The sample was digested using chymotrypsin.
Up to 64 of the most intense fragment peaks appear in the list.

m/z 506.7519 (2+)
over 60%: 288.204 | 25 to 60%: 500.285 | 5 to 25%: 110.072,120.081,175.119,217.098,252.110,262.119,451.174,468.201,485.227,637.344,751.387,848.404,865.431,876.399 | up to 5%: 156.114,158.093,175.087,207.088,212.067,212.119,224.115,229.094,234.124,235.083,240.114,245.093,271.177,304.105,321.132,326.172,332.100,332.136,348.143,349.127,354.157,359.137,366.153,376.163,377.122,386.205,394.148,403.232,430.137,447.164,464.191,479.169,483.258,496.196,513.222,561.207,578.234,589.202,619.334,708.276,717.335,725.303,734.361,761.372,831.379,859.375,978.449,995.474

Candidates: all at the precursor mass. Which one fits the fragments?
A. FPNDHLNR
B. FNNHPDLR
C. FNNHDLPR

B
The counts of b and y ions that match are 2 for A, 11 for B and 8 for C.

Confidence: secure
Fragment ions:
mz,ion
175.119,y1
288.204,y2
403.232,y3
500.285,y4
637.344,y5
751.387,y6
865.431,y7
262.119,b2
376.163,b3
513.222,b4
725.303,b6
158.093,y1-NH3
271.177,y2-NH3
386.205,y3-NH3
483.258,y4-NH3
619.334,y5-H2O
734.361,y6-NH3
848.404,y7-NH3
245.093,b2-NH3
359.137,b3-NH3
496.196,b4-NH3
708.276,b6-NH3
234.124,a2
485.227,a4
224.115,internal NH-CO
229.094,internal NN
252.110,internal NH
326.172,internal PDL
366.153,internal NNH
464.191,internal NHPD
110.072,immonium H
120.081,immonium F